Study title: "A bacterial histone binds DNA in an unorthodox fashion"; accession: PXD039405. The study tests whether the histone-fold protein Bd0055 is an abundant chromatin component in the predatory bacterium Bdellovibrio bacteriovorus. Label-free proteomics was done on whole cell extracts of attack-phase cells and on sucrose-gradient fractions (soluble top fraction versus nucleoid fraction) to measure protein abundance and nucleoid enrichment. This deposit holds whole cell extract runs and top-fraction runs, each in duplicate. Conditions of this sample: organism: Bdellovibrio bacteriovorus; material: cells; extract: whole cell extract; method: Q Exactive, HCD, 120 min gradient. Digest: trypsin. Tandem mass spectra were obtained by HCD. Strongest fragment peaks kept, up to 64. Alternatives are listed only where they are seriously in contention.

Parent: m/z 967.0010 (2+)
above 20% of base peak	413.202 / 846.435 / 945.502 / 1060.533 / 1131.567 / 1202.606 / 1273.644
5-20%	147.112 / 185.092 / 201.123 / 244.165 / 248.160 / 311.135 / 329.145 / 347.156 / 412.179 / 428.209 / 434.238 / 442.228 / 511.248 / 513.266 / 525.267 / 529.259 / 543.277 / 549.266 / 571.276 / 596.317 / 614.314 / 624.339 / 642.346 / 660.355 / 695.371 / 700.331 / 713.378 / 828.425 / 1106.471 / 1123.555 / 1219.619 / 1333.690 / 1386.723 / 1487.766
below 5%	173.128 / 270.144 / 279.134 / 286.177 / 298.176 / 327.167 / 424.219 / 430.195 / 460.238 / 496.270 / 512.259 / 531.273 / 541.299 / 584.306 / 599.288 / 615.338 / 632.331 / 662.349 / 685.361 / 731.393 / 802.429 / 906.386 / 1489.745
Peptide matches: {"VTSGTTLAAADVPSLDWTK": 0.99}
PTMs: none; Error: +1.8 ppm; Backbone bonds with an ion: 14 of 18; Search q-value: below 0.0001; Protein: Cell wall surface anchor family protein (Bd1712, Q6MMC4); Neutral mass: 1931.987 Da; Order taken from the database: V1-T2, S3-T5, P13-S14
Ions assigned: 147.112 is y1, 173.128 is a2, 185.092 is PS internal, 201.123 is b2, 248.160 is y2, 270.144 is b3-18, 286.177 is TLA internal, 298.176 is PSL internal, 327.167 is b4-18, 329.145 is AAAD internal, 347.156 is TSGT internal, 413.202 is PSLD internal, 428.209 is b5-18, 434.238 is y3, 529.259 is b6-18, 549.266 is y4, 642.346 is b7-18, 660.355 is b7, 662.349 is y5, 700.331 is PSLDWT internal, 713.378 is b8-18, 731.393 is b8, 802.429 is b9, 828.425 is y7-18, 846.435 is y7, 945.502 is y8, 1060.533 is y9, 1131.567 is y10, 1202.606 is y11, 1273.644 is y12, 1386.723 is y13, 1487.766 is y14